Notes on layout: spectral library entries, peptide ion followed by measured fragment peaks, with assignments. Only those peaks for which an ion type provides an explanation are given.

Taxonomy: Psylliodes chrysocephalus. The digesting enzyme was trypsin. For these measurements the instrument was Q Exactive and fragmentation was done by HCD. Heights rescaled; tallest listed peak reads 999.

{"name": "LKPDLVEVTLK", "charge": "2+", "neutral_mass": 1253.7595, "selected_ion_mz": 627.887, "masses": [129.102, 130.087, 147.113, 225.159, 242.186, 326.171, 361.245, 425.240, 460.312, 507.296, 571.344, 589.354, 653.349, 688.423, 801.506, 916.533, 995.583, 1013.586], "heights": [999, 28, 73, 22, 154, 55, 28, 33, 30, 219, 59, 45, 47, 30, 50, 50, 20, 484], "label": ["y(1)-H2O", "y(1)-NH3", "y(1)", "b(2)-NH3", "b(2)", "int(PDL)", "y(3)", "int(PDLV)", "y(4)", "y(9)++", "y(10)++", "y(5)", "int(PDLVEV)", "y(6)", "y(7)", "y(8)", "b(9)", "y(9)"]}
How sure: 0.99

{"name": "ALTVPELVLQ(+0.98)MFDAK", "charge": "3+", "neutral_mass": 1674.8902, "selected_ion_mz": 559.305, "masses": [120.081, 129.102, 130.086, 147.113, 157.133, 185.128, 185.165, 197.128, 199.108, 201.124, 213.159, 215.139, 218.150, 227.103, 243.133, 263.102, 268.166, 286.175, 326.171, 333.177, 340.186, 367.234, 385.244, 394.142, 427.212, 439.255, 480.245, 523.188, 593.328, 611.279, 646.332, 681.383, 706.412, 722.317, 723.307, 724.425, 740.328, 805.479, 853.413, 1065.564, 1291.649], "heights": [240, 164, 66, 217, 999, 436, 202, 65, 232, 128, 117, 191, 645, 760, 307, 59, 470, 275, 46, 270, 724, 401, 152, 141, 47, 316, 470, 50, 152, 730, 258, 47, 409, 175, 54, 129, 910, 179, 963, 236, 151], "label": ["imm. F", "y(1)-H2O", "y(1)-NH3", "y(1)", "a(2)", "b(2)", "int(LV-CO)", "int(VP)", "int(PE-CO)", "y(2)-NH3", "int(LV)", "int(LT)", "y(2)", "int(PE)", "int(EL)", "int(FD)", "b(3)-H2O", "b(3)", "int(VPE)", "y(3)", "int(PEL)", "b(4)-H2O", "b(4)", "int(MFD)", "y(7)++", "int(VPEL)", "y(4)", "int(Q(+0.98)MFD)", "b(6)-H2O", "y(5)", "y(11)++", "int(PELVLQ(+0.98))", "b(7)-H2O", "y(6)-H2O", "y(6)-NH3", "b(7)", "y(6)", "b(8)-H2O", "y(7)", "y(9)", "y(11)"]}
How sure: 0.99

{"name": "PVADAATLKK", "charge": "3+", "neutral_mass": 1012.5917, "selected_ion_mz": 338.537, "masses": [72.082, 74.061, 84.081, 86.097, 129.102, 130.087, 143.118, 147.112, 159.076, 169.133, 171.113, 187.071, 197.129, 236.167, 242.185, 245.173, 258.108, 268.165, 275.207, 286.139, 307.205, 316.210, 332.534, 383.192, 388.292, 409.243, 426.235, 454.231, 458.775, 489.334, 525.268, 560.370, 631.408, 746.442], "heights": [309, 279, 457, 391, 999, 99, 291, 260, 150, 868, 84, 150, 361, 129, 123, 145, 76, 137, 330, 65, 87, 94, 422, 550, 127, 256, 70, 503, 123, 472, 86, 111, 67, 142], "label": ["imm. V", "y(1)++", "imm. K-NH3", "imm. L/I", "y(1)-H2O", "y(1)-NH3", "int(VA-CO)", "y(1)", "int(AD-CO)", "a(2)", "int(VA)", "int(AD)", "b(2)", "y(4)-H2O++", "int(LK)", "y(4)++", "int(ADA)", "b(3)", "y(2)", "int(VAD)", "y(6)-H2O++", "y(6)++", "precursor-H2O+++", "b(4)", "y(3)", "y(8)++", "a(5)", "b(5)", "y(9)++", "y(4)", "b(6)", "y(5)", "y(6)", "y(7)"]}
How sure: 0.99